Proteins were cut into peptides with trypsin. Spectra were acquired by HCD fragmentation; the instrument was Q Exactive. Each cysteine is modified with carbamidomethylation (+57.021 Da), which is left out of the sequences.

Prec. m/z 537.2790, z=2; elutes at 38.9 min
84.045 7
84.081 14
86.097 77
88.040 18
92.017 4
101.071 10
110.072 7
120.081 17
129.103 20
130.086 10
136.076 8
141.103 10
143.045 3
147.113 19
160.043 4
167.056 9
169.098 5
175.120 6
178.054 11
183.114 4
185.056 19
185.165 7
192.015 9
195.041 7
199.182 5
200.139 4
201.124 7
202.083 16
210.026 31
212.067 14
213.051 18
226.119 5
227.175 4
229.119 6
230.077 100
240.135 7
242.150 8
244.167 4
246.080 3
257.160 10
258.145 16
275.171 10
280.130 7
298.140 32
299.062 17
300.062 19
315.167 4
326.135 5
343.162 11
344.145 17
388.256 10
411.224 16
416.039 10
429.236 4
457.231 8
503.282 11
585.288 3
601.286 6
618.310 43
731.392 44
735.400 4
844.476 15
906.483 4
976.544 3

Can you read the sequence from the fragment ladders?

The neutral mass calculated from the precursor m/z 537.2790 and charge 2+ is 1072.543 Da.

y ladder, read from the C-terminal end, beginning with water plus a proton (19.018):
y1 147.113: +128.095 = K
y2 275.171: +128.058 = Q
y3 388.256: +113.085 = L/I
y4 503.282: +115.026 = D
y5 618.310: +115.028 = D
y6 731.392: +113.082 = L/I
y7 844.476: +113.084 = L/I
From the last y ion to the whole peptide (MH+): 229.07 = possibly D + N

In the b series, reading runs from the N-terminus and begins at a proton (1.007):
b2 230.077: +229.070 = possibly D + N
b3 343.162: +113.085 = L/I

Partial sequence: [229.070 Da]LLDDLQK. L stands for leucine or isoleucine, which have the same mass.

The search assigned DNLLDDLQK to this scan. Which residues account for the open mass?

DN weighs 229.070, for the gap of 229.070.
The whole peptide comes to 1072.540 Da, against 1072.543 measured.

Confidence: very strong, 99%
Fragment ions: imm. Q-NH3 = 84.045, imm. K-NH3 = 84.081, imm. L/I = 86.097, a1+ = 88.040, imm. Q = 101.071, y1-H2O+ = 129.103, y1-NH3+ = 130.086, y1+ = 147.113, internal LL-CO = 199.182, internal LD-CO = 201.124, a2+ = 202.083, b2-H2O+ = 212.067, b2-NH3+ = 213.051, internal LL = 227.175, internal LD = 229.119, b2+ = 230.077, internal LQ = 242.150, y2-H2O+ = 257.160, y2-NH3+ = 258.145, y2+ = 275.171, a3+ = 315.167, b3-NH3+ = 326.135, b3+ = 343.162, internal LDD = 344.145, y3+ = 388.256, internal LLDD = 457.231, y4+ = 503.282, y5-NH3+ = 601.286, y5+ = 618.310, y6+ = 731.392, y7+ = 844.476